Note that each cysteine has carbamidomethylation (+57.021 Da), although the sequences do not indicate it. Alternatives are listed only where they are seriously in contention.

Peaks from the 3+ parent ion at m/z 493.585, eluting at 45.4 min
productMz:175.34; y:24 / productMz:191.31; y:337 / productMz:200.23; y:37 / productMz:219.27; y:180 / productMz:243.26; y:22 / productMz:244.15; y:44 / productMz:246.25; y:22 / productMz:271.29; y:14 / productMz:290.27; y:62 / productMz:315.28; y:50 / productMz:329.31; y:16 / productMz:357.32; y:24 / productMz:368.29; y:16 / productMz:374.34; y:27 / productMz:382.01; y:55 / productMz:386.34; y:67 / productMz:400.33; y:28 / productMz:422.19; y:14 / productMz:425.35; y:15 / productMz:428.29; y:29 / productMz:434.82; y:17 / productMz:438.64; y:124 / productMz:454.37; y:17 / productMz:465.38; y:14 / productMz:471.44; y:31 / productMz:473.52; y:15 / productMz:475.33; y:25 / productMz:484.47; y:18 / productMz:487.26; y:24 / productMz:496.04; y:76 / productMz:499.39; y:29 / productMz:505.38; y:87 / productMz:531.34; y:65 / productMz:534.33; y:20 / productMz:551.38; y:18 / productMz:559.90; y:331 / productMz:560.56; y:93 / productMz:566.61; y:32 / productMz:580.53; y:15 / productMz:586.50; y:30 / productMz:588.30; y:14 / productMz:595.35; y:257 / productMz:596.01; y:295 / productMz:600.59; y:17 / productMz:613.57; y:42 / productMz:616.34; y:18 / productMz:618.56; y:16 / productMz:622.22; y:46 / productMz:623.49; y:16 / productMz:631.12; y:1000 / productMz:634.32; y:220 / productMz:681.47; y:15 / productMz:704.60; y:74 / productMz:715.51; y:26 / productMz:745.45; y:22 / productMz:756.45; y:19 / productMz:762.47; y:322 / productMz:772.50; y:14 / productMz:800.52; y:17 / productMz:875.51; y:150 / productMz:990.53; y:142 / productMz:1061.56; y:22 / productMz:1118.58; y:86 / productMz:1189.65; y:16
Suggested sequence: AFAAGADIKEMQAR
ID confidence: 0.99
Modifications: none | Chemical formula: C63H103N19O20S | Explained intensity: 73% | Bonds covered: 12 of 13 | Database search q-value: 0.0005 | Precursor neutral mass: 1477.733 Da
Peak identities:
191.31	a2
219.27	b2
246.25	y2
290.27	b3
357.32	y3-NH3
374.34	y3
400.33	b5-H2O
438.64	y7++
496.04	y8++
505.38	y4
531.34	y9++
559.90	y10++
595.35	y11++
631.12	y12++
634.32	y5
704.60	y13++
745.45	y6-NH3
762.47	y6
875.51	y7
990.53	y8
1061.56	y9
1118.58	y10
1189.65	y11

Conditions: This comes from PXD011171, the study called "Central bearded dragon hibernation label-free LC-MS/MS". The sample was prepared from Pogona vitticeps. The digesting enzyme was trypsin. Spectrometer: Orbitrap Fusion Lumos. Low-resolution MS/MS; allow 0.5 m/z on fragment masses.